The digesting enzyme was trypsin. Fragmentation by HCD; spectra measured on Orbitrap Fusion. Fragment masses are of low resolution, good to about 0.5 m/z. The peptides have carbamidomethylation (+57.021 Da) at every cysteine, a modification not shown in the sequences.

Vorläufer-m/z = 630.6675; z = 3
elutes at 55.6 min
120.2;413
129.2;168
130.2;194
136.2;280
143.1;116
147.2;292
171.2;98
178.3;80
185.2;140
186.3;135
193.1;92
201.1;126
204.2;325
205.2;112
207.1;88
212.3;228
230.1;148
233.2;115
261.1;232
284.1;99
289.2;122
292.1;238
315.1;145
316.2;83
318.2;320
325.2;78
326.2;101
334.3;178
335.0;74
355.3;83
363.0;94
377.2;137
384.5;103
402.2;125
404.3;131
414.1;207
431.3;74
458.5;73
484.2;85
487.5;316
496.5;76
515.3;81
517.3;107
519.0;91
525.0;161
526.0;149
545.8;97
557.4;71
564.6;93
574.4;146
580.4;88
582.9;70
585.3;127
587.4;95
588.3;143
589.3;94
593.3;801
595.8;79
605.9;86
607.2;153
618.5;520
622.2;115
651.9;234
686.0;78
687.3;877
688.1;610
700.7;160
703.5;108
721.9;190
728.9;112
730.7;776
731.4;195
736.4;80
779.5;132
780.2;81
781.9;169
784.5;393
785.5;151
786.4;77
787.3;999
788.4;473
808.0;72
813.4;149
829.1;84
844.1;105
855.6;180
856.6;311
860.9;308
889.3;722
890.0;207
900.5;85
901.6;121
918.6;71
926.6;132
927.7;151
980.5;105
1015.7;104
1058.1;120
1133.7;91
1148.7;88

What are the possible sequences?
1) IGFLSHADRFSAAIAEGK (0.99)

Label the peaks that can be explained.
immonium F = 120.2 | y1-H2O = 129.2 | a2 = 143.1 | y1 = 147.2 | b2 = 171.2 | y2 = 204.2 | b3 = 318.2 | y4 = 404.3 | b4 = 431.3 | y13(3+) = 458.5 | y14(3+) = 487.5 | b14(3+) = 496.5 | y5 = 517.3 | y11(2+) = 582.9 | y6 = 588.3 | y17(3+) = 593.3 | y12(2+) = 618.5 | b12(2+) = 651.9 | y13(2+) or b13(2+) = 687.3 | y14(2+) = 730.7 | b15(2+) = 779.5 | y15(2+) = 787.3 | b16(2+) = 844.1 | y16(2+) = 860.9 | y17(2+) = 889.3